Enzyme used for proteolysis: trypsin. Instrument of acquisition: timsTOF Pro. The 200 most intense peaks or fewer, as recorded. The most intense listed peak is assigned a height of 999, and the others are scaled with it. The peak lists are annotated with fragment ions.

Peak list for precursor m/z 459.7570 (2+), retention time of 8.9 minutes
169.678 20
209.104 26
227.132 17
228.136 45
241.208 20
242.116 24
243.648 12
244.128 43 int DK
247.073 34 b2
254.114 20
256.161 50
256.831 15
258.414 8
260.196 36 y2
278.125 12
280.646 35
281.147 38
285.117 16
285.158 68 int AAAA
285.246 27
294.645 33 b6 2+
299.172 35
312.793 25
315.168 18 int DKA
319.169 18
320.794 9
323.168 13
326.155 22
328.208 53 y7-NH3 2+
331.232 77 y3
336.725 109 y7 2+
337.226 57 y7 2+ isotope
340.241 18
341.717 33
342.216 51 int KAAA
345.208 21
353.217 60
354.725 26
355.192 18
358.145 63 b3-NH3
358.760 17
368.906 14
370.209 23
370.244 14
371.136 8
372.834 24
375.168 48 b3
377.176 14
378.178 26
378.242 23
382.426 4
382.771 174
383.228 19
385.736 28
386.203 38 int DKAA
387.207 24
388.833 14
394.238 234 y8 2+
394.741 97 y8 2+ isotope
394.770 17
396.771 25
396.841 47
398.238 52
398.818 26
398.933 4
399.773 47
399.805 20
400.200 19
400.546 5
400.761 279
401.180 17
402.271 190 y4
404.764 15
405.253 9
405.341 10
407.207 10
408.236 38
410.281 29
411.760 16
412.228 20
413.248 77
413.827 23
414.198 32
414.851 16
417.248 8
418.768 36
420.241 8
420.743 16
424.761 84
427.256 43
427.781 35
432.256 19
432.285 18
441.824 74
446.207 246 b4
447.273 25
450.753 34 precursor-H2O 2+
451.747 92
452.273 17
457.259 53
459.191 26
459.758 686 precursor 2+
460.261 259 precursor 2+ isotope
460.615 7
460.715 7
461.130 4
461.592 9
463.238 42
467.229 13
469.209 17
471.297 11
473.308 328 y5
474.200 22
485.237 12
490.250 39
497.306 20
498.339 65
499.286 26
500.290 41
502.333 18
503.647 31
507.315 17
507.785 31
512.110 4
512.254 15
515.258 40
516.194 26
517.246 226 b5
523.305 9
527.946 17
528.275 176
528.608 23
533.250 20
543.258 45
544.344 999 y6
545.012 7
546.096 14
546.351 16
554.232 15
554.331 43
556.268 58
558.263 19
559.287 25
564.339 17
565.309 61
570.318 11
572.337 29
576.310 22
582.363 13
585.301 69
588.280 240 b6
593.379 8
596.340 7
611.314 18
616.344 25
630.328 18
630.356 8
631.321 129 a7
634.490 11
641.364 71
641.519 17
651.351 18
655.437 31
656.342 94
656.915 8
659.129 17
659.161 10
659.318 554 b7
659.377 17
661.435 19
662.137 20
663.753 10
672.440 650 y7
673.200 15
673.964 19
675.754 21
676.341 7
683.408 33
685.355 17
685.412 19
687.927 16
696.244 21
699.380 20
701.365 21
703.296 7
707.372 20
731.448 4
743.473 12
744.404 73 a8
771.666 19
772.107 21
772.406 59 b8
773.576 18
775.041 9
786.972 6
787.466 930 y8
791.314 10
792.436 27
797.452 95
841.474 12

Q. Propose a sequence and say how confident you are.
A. MDKAAAALK
Certainty: 99%